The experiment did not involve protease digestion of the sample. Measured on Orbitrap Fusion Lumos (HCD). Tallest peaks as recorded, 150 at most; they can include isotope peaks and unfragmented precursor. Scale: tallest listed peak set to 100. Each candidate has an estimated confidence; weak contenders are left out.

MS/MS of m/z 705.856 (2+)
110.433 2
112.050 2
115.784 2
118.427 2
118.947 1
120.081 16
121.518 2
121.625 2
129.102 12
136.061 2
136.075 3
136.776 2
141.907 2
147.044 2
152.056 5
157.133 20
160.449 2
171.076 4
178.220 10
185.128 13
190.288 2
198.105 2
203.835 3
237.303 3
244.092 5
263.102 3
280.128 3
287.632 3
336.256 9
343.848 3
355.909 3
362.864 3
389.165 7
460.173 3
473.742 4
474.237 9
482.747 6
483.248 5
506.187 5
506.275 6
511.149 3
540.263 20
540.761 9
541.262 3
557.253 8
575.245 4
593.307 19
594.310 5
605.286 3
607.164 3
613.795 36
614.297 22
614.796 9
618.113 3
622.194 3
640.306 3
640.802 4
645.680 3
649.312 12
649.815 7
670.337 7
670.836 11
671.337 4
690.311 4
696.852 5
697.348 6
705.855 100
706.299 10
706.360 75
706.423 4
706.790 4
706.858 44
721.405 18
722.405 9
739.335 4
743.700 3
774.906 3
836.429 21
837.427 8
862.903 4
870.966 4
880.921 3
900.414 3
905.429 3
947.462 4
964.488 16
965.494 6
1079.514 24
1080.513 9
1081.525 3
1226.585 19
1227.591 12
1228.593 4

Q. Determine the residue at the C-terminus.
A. L/I (leucine or isoleucine).

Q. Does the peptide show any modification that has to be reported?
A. No modification to report.

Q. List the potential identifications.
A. ALFDQDKSSMRL (0.99)

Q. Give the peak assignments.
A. y_4 (506.275), y_5 (593.307), y_6 (721.405), y_7 (836.429), y_8 (964.488), y_8²⁺ (482.747), y_9 (1079.514), y_9²⁺ (540.263), y_10 (1226.585), y_10²⁺ (613.795), y_11²⁺ (670.337), b_2 (185.128), b_6 (690.311), b_8 (905.429), b_11²⁺ (640.306), y_8-NH3 (947.462), y_8-H2O²⁺ (473.742), y_8-NH3²⁺ (474.237), y_10-NH3²⁺ (605.286), a_2 (157.133), precursor-H2O²⁺ (696.852), precursor-NH3²⁺ (697.348), precursor²⁺ (705.855), DQ internal (244.092), FD internal (263.102), FDQD internal (506.187), immonium F (120.081), y_8²⁺+i (483.248), y_9²⁺+i (540.761), y_9²⁺+2i (541.262), y_5+i (594.310), y_10²⁺+i (614.297), y_10²⁺+2i (614.796), b_11²⁺+i (640.802), y_11²⁺+i (670.836), y_11²⁺+2i (671.337), precursor²⁺+i (706.360), precursor²⁺+2i (706.858), y_6+i (722.405), y_7+i (837.427), y_8+i (965.494), y_9+i (1080.513), y_9+2i (1081.525), y_10+i (1227.591), y_10+2i (1228.593)

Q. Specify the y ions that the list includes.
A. y4, y5, y6, y7, y8, y9, y10 and y11.

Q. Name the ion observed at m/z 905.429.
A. At m/z 905.429: b_8, corresponding to the first 8 residues (ALFDQDKS), charge 1+.

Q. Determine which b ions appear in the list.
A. b2, b6, b8 and b11.